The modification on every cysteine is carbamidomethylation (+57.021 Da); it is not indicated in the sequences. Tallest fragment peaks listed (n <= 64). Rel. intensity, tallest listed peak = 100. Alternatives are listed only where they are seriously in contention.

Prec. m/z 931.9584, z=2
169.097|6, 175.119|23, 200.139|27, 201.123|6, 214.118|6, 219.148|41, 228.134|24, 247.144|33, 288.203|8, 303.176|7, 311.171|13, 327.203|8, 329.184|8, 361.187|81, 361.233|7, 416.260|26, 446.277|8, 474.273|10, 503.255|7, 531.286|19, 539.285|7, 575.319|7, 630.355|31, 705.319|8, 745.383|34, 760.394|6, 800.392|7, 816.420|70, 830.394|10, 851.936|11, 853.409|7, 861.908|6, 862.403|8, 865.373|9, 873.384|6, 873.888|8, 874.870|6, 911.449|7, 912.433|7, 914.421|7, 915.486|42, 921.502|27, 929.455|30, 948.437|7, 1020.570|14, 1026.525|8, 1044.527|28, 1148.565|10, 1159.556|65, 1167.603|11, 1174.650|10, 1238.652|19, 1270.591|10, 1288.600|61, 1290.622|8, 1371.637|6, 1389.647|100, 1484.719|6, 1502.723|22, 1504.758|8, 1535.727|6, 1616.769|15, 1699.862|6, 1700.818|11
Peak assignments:
175.119  y1
200.139  int NL-CO
214.118  int VN
219.148  a2
228.134  int NL
247.144  b2
288.203  y2
311.171  int NLT-H2O
327.203  int VNL
329.184  int NLT
361.187  b3
416.260  y3
446.277  a4
474.273  b4
531.286  y4
575.319  b5
630.355  y5
745.383  y6
816.420  y7
915.486  y8
948.437  b8
1026.525  y9-H2O
1044.527  y9
1159.556  y10
1270.591  y11-H2O
1288.600  y11
1371.637  y12-H2O
1389.647  y12
1484.719  y13-H2O
1502.723  y13
1616.769  y14
Call: FVNLTEDEVADVDQLR
Assignment confidence: secure
Calculated monoisotopic mass: 1861.9058 Da
Precursor error: -1.9 ppm
Share of listed intensity explained: 73%
Bond coverage: 14 of 15
Neutral mass: 1861.902 Da
Residues whose order the peaks leave open: F1-V2
Looks chimeric with: KQETVEDVPCGNTVAM(ox)VGLDQFITK (3+, m/z 932.46): b7 830.394, y8 921.502, b8 929.455, y9 1020.570, y10 1167.603

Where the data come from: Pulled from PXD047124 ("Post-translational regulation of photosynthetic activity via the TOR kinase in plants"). Organism of origin: Nicotiana benthamiana. Digestion protease: trypsin. Acquisition: HCD on Q Exactive.